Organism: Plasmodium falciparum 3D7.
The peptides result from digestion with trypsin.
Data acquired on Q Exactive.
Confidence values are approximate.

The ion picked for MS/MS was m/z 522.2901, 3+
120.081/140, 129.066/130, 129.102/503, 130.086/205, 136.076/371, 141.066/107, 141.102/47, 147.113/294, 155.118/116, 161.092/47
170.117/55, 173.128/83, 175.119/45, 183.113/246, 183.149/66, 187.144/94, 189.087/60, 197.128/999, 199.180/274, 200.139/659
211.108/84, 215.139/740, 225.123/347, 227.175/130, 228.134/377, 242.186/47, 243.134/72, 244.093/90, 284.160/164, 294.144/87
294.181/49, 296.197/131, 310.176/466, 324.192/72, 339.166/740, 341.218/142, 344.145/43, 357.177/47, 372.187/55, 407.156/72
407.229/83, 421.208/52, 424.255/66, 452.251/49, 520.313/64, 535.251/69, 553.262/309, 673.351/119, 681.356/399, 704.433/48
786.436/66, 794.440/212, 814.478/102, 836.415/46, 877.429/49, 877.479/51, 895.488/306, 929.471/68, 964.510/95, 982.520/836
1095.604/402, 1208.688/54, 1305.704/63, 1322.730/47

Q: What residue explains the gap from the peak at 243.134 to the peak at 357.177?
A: The match is asparagine (N): gap 114.043, residue mass 114.043.

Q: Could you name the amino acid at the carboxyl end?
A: K (lysine).

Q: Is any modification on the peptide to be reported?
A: No reportable modification.

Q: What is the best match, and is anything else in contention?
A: ELNLLSTIKNEYK
Confidence in the match: confident, 99%

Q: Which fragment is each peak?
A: 147.113 (y1+ +K); 310.176 (y2+ +Y); 553.262 (y4+ +NE); 681.356 (y5+ +K); 794.440 (y6+ +I); 895.488 (y7+ +T); 982.520 (y8+ +S); 1095.604 (y9+ +L); 1208.688 (y10+ +L); 1322.730 (y11+ +N); 243.134 (b2+ +EL); 357.177 (b3+ +N); 129.102 (y1-H2O+); 130.086 (y1-NH3+); 421.208 (y3-H2O+); 211.108 (y3-H2O++); 535.251 (y4-H2O+); 877.479 (y7-H2O+); 964.510 (y8-H2O+); 1305.704 (y11-NH3+); 225.123 (b2-H2O+); 339.166 (b3-H2O+); 452.251 (b4-H2O+); 215.139 (a2+); 161.092 (int(ST-CO)); 189.087 (int(ST)); 199.180 (int(LL-CO)); 200.139 (int(LN-CO)); 227.175 (int(LL)); 228.134 (int(LN)); 242.186 (int(IK)); 244.093 (int(NE)); 341.218 (int(LNL)); 372.187 (int(KNE)); 407.156 (int(NEY)); 136.076 (Imm-Y)